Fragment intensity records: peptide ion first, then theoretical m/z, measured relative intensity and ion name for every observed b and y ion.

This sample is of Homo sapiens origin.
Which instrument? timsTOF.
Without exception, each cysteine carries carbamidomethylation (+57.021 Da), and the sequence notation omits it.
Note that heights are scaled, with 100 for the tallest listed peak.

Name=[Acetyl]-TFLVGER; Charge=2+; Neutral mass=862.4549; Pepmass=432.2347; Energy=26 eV
#m/z|rel_int (%)|Ion
291.134|87|b2
361.183|70|y3
460.251|41|y4
573.336|100|y5
720.404|21|y6

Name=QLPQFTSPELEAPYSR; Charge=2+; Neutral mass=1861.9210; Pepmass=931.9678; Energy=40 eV
#m/z|rel_int (%)|Ion
242.150|51|b2
467.261|50|b4
522.267|63|y4
593.304|100|y5
614.330|28|b5
715.377|37|b6
722.347|36|y6
802.409|26|b7
835.431|20|y7
1061.526|34|y9
1148.558|42|y10
1249.606|21|y11
1341.668|22|b12
1396.674|29|y12
1524.733|22|y13

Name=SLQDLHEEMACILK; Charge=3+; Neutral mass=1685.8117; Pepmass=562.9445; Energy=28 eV
#m/z|rel_int (%)|Ion
260.197|97|y2
497.241|100|y8^2
565.770|90|y9^2
604.349|36|y5
735.389|49|y6
743.855|88|y12^2
864.432|27|y7
993.474|50|y8
1083.478|47|b9

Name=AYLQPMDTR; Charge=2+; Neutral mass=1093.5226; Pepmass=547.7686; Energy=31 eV
#m/z|rel_int (%)|Ion
235.108|16|b2
276.167|22|y2
348.192|21|b3
391.194|25|y3
476.250|10|b4
522.234|18|y4
619.287|100|y5
747.345|20|y6
819.371|9|b7
860.429|14|y7
1023.493|9|y8

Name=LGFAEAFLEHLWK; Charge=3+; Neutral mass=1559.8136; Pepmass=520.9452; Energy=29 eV
#m/z|rel_int (%)|Ion
446.276|37|y3
583.335|42|y4
622.327|21|y10^2
736.366|94|b7
825.462|56|y6
972.530|100|y7
1043.567|27|y8

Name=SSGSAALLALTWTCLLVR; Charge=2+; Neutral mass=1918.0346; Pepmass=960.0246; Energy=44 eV
#m/z|rel_int (%)|Ion
319.125|53|b4
387.271|53|y3
461.199|71|b6
500.355|27|y4
574.283|56|b7
660.386|61|y5
687.367|48|b8
758.404|13|b9
761.434|58|y6
871.488|53|b10
947.513|100|y7
972.536|48|b11
1048.561|28|y8
1158.615|44|b12
1161.645|69|y9
1232.682|44|y10
1259.663|34|b13
1345.766|29|y11
1458.850|23|y12
1529.887|24|y13

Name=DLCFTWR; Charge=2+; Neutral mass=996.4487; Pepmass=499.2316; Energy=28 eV
#m/z|rel_int (%)|Ion
229.118|17|b2
361.198|47|y2
389.149|24|b3
462.246|26|y3
609.314|92|y4
769.345|100|y5

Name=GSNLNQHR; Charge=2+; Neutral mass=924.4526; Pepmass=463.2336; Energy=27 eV
#m/z|rel_int (%)|Ion
259.104|25|b3
312.178|55|y2
440.236|25|y3
554.279|10|y4
614.289|21|b6
667.363|100|y5
751.348|9|b7
781.406|22|y6

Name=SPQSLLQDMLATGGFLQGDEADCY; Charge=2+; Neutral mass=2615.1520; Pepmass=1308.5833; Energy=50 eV
#m/z|rel_int (%)|Ion
342.112|59|y2
513.267|55|b5
754.409|38|b7
772.245|70|y6
829.267|100|y7
869.436|76|b8
957.325|58|y8
1070.410|86|y9
1113.561|75|b10
1184.598|61|b11
1217.478|65|y10
1274.499|57|y11
1285.646|58|b12
1432.568|31|y13
1503.606|42|y14